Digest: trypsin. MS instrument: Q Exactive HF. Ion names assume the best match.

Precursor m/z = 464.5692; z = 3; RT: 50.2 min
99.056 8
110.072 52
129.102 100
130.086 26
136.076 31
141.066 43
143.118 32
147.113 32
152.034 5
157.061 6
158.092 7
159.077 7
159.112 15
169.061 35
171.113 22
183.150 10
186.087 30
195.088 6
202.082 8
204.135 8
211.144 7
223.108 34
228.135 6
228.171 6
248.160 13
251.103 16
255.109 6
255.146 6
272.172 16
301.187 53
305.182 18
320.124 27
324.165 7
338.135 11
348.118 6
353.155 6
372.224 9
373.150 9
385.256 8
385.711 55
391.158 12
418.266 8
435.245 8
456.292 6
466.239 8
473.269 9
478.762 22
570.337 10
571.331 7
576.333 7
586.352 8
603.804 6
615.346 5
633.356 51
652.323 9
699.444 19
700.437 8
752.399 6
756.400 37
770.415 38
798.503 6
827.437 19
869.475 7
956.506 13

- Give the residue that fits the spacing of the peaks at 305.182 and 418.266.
  The spacing comes out at 113.084. That corresponds to leucine or isoleucine (L/I), residue mass 113.084.

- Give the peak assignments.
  {"imm(H)": 110.072, "y1-H2O": 129.102, "y1-NH3": 130.086, "imm(Y)": 136.076, "int. SA-H2O": 141.066, "y1": 147.113, "a2": 158.092, "int. SA": 159.077, "b2-NH3": 169.061, "b2": 186.087, "int. HG": 195.088, "int. NS": 202.082, "int. SY-CO": 223.108, "y2": 248.160, "int. SY": 251.103, "b3-H2O": 255.109, "y3": 305.182, "int. SYS-H2O": 320.124, "int. SVH": 324.165, "int. SYS": 338.135, "int. HGSA": 353.155, "y8²⁺": 385.711, "y4": 418.266, "y9²⁺": 435.245, "y10²⁺": 478.762, "y6": 576.333, "y12²⁺": 603.804, "y7-H2O": 615.346, "y7": 633.356, "y13-NH3²⁺": 652.323, "y8-H2O": 752.399, "y8": 770.415, "y9": 869.475}

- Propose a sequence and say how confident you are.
  ANSYSVHGSALGTK (0.99)
Another precursor seems to contribute: VAGENALPR [z=2] - b2 171.113, b3 228.135, y2 272.172, y3 385.256, y4 456.292, y5 570.337, y7 756.400, y8 827.437